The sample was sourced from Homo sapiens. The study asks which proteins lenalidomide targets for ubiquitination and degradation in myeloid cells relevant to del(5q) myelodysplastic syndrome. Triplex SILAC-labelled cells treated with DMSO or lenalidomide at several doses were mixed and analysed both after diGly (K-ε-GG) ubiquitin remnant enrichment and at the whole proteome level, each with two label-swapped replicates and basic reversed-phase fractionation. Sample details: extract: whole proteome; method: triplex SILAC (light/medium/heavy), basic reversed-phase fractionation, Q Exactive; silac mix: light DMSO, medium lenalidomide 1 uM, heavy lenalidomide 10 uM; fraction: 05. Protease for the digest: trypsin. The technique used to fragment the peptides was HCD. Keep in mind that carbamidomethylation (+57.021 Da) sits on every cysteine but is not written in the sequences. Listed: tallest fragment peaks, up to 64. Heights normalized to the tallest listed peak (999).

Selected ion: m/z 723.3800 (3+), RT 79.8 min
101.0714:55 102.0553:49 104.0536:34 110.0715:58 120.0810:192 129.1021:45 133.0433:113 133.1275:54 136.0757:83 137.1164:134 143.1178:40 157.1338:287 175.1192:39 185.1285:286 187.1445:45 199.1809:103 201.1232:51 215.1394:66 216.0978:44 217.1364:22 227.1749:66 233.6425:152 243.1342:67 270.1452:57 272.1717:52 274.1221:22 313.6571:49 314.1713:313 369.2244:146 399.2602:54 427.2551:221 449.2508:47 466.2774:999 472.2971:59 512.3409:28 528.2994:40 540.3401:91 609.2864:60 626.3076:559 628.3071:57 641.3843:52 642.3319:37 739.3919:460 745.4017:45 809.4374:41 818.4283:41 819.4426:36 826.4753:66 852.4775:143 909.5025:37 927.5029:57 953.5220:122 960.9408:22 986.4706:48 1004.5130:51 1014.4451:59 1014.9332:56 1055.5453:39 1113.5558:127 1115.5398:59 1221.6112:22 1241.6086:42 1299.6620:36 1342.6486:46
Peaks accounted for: 175.1192 (y1 +R); 272.1717 (y2 +P); 369.2244 (y3 +P); 466.2774 (y4 +P); 233.6425 (y4 2+); 626.3076 (y5 +C); 313.6571 (y5 2+); 739.3919 (y6 +L); 852.4775 (y7 +L); 953.5220 (y8 +T); 1113.5558 (y9 +C); 1241.6086 (y10 +Q); 1342.6486 (y11 +T); 185.1285 (b2 +AL); 314.1713 (b3 +E); 427.2551 (b4 +I); 540.3401 (b5 +L); 641.3843 (b6 +T); 449.2508 (y4-NH3); 609.2864 (y5-NH3); 809.4374 (b8-NH3); 909.5025 (b9-H2O); 157.1338 (a2); 399.2602 (a4); 512.3409 (a5); 187.1445 (int LT-CO); 199.1809 (int IL-CO); 215.1394 (int LT); 216.0978 (int TN); 227.1749 (int IL); 243.1342 (int LE); 274.1221 (int LC); 101.0714 (immonium Q); 102.0553 (immonium E); 133.0433 (immonium C(cam))
ID: ALEILTNATQCTLLCPPPR
Probability: 99%
Mods: only the fixed ones
Formula: C93H158N26O29S2
Calculated monoisotopic mass: 2167.1129 Da
Mass error: +2.4 ppm
Source protein: tRNA N6-adenosine threonylcarbamoyltransferase, mitochondrial (OSGEPL1, Q9H4B0)
Neutral mass: 2167.118 Da
Order not fixed by the main ion series: A1-L2, N7-A8